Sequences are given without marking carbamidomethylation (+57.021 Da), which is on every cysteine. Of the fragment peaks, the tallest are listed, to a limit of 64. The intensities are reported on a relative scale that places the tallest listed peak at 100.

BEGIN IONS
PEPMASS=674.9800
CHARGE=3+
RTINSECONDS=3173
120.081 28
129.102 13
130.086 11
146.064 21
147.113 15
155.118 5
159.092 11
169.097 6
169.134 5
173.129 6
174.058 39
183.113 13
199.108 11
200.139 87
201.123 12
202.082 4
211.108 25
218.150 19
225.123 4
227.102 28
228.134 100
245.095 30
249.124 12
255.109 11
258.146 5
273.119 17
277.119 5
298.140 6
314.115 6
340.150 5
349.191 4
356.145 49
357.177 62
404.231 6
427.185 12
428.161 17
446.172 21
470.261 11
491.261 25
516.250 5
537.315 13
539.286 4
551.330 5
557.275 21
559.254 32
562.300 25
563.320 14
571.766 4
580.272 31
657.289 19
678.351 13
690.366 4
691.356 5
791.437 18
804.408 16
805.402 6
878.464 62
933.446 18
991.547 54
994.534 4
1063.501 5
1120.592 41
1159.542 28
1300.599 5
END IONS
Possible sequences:
- (ac)-MASNIFGTPEENQASWAK - 99%
Molecular formula: C88H131N23O30S; Backbone bonds with an ion: 13 of 17; Precursor neutral mass: 2021.918 Da; Residues whose order the peaks leave open: S3-N4, F6-T8, P9-E10
Marked peaks: 147.113 is y1; 218.150 is y2; 404.231 is y3; 491.261 is y4; 562.300 is y5; 690.366 is y6; 804.408 is y7; 933.446 is y8; 1159.542 is y10; 580.272 is y10++; 174.058 is b1; 245.095 is b2; 446.172 is b4; 559.254 is b5; 129.102 is y1-H2O; 130.086 is y1-NH3; 200.139 is y2-H2O; 201.123 is y2-NH3; 571.766 is y10-NH3++; 1300.599 is y12-NH3; 314.115 is b3-H2O; 428.161 is b4-H2O; 146.064 is a1; 255.109 is internal-ASN-H2O; 273.119 is internal-ASN; 356.145 is internal-PEE; 120.081 is imm(F); 159.092 is imm(W)

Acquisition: The sample under study is from Homo sapiens. Protein cleavage by trypsin. The experiment used HCD for fragmentation.